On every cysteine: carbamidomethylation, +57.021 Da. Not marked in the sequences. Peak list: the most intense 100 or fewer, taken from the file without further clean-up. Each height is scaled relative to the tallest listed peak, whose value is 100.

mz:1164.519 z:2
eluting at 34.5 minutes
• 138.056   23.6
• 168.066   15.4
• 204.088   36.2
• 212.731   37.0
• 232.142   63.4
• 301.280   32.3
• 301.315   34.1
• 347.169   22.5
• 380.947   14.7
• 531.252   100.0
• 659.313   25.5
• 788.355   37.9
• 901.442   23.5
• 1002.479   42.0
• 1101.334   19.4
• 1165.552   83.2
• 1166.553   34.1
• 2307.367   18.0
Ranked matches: {"STDGDSGSEDLVYTIEQPSN(+0.98)GR": "probable, 90%"}
Modified residues: deamidation on N20
Elemental formula: C94H146N26O43
Calculated monoisotopic mass: 2327.0037 Da
Share of listed intensity explained: 48%
Cleavages seen: 7 of 21
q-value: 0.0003
Species: Homo sapiens
Observed mass: 2327.023 Da
Order not fixed by the main ion series: S1-Y13, P18-S19, G21-R22
Fragment matches: {"232.142": "y2", "347.169": "y3", "531.252": "y5", "659.313": "y6", "788.355": "y7", "901.442": "y8", "1002.479": "y9"}

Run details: The biological material was derived from Homo sapiens. The protein sample was treated with trypsin for digestion. MS2 spectra: HCD, acquired on Q Exactive HF-X.